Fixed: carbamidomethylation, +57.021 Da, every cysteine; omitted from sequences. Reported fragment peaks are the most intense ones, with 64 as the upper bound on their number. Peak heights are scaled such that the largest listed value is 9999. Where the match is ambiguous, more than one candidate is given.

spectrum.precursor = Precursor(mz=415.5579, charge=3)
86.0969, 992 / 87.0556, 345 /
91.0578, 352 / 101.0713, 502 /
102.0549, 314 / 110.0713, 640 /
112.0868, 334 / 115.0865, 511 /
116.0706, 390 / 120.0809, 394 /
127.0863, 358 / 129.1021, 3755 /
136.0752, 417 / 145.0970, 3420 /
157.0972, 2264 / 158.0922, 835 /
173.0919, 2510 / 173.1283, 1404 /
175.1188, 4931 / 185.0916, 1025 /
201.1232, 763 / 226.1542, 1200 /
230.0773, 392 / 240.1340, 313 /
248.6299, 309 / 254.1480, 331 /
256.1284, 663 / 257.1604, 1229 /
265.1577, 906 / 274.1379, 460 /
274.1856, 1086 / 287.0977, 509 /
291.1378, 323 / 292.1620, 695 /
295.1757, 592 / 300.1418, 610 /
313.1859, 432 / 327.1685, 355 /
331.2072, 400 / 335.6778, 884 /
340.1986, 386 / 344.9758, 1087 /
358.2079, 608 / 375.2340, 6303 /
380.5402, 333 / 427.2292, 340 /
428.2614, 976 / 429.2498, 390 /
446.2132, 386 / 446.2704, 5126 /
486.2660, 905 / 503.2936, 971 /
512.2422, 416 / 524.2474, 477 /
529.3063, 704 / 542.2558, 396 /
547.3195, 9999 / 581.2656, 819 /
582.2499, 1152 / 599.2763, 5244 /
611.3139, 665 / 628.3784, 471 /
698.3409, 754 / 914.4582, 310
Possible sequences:
#1 SPKNDGVTATVR - 0.99
Mods: none
Elemental formula: C51H89N17O19
Calculated mass: 1243.6521 Da
Precursor mass error: -0.2 ppm
Intensity explained: 79%
Bonds covered: 10 of 11
Precursor neutral mass: 1243.652 Da
Order not shown by the fragments: S1-P2
Assigned peaks:
* 175.1188 = y(1)
* 274.1856 = y(2)
* 375.2340 = y(3)
* 446.2704 = y(4)
* 547.3195 = y(5)
* 185.0916 = b(2)
* 313.1859 = b(3)
* 157.0972 = b(3) 2+
* 427.2292 = b(4)
* 542.2558 = b(5)
* 599.2763 = b(6)
* 300.1418 = b(6) 2+
* 698.3409 = b(7)
* 158.0922 = y(1)-NH3
* 257.1604 = y(2)-NH3
* 358.2079 = y(3)-NH3
* 428.2614 = y(4)-H2O
* 529.3063 = y(5)-H2O
* 265.1577 = y(5)-H2O 2+
* 628.3784 = y(6)-H2O
* 914.4582 = y(9)-H2O
* 295.1757 = b(3)-H2O
* 524.2474 = b(5)-H2O
* 581.2656 = b(6)-H2O
* 582.2499 = b(6)-NH3
* 291.1378 = b(6)-H2O 2+
* 145.0970 = TA-CO internal
* 173.0919 = TA internal
* 173.1283 = VT-CO internal
* 201.1232 = VT internal
* 226.1542 = PK internal
* 230.0773 = ND internal
* 256.1284 = TAT-H2O internal
* 274.1379 = TAT internal
* 287.0977 = NDG internal
* 340.1986 = PKN internal
* 512.2422 = PKNDG internal
* 611.3139 = PKNDGV internal
* 87.0556 = imm N
* 112.0868 = imm R-NH3

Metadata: Cleavage enzyme: trypsin. Spectra were acquired by HCD fragmentation; the instrument was Q Exactive.